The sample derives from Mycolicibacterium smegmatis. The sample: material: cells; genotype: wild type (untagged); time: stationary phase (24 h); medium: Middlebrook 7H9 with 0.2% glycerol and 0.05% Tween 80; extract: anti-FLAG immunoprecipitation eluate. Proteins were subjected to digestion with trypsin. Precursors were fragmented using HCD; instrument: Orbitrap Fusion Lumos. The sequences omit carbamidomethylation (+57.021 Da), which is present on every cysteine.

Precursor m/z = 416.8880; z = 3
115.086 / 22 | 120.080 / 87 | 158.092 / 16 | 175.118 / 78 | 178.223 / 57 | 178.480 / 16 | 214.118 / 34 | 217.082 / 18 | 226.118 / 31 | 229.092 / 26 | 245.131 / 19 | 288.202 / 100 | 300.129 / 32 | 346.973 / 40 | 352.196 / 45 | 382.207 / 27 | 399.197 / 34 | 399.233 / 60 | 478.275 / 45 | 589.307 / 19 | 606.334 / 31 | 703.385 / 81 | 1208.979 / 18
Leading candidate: VNNAFPQW[+3.9949]LR
Chance of being right: 0.90
PTMs: oxidation to kynurenine on W8
Precursor error: +0.9 ppm
Share of listed intensity explained: 70%
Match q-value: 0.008
Order not fixed by the main ion series: V1-N2, N3-A4
Marked peaks: 120.080 = immonium F, 158.092 = y1-NH3, 175.118 = y1, 214.118 = b2, 226.118 = internal-PQ, 229.092 = internal-NN, 288.202 = y2, 300.129 = internal-NNA, 352.196 = y5 2+, 399.197 = b4, 478.275 = y3, 589.307 = y4-NH3, 606.334 = y4, 703.385 = y5